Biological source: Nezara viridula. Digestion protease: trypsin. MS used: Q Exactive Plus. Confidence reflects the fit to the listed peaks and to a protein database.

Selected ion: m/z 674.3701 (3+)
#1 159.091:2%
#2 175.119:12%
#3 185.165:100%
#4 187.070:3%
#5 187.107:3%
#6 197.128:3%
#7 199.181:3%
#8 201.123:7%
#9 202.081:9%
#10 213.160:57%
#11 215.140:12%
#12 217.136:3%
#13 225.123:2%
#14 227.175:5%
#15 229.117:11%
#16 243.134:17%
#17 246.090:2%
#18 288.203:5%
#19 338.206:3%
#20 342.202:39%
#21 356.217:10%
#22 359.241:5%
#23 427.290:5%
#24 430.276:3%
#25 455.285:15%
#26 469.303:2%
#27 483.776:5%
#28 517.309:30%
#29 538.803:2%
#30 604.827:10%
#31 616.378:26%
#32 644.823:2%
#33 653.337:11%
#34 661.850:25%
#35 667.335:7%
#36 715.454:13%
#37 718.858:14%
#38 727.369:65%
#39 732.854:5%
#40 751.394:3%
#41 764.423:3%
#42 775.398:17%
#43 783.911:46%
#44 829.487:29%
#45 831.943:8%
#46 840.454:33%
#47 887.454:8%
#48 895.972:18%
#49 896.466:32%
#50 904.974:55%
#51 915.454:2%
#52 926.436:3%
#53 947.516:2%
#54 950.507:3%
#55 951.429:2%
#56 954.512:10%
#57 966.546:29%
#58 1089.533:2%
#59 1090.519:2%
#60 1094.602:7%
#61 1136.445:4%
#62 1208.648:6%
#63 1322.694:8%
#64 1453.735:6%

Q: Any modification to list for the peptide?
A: No modifications to list.

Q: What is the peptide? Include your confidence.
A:
- LVELLMNNQHNVVSAALR: 99%

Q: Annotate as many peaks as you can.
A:
175.12  y1
185.17  a2
187.11  VS internal
199.18  LL-CO internal
201.12  VE-CO internal
213.16  b2
215.14  EL-CO internal
225.12  EL-H2O internal
227.18  LL internal
229.12  VE internal
243.13  EL internal
246.09  MN internal
288.20  y2
338.21  ELL-H2O internal
342.20  b3
356.22  ELL internal
359.24  y3
427.29  a4
430.28  y4
455.29  b4
483.78  y9 2+
517.31  y5
538.80  y10-H2O 2+
604.83  y11 2+
616.38  y6
644.82  b11-H2O 2+
653.34  y12-NH3 2+
661.85  y12 2+
718.86  y13-NH3 2+
727.37  y13 2+
775.40  y14-NH3 2+
783.91  y14 2+
829.49  y8
840.45  y15 2+
895.97  y16-H2O 2+
896.47  y16-NH3 2+
904.97  y16 2+
954.51  y17 2+
966.55  y9
1094.60  y10
1208.65  y11
1322.69  y12
1453.74  y13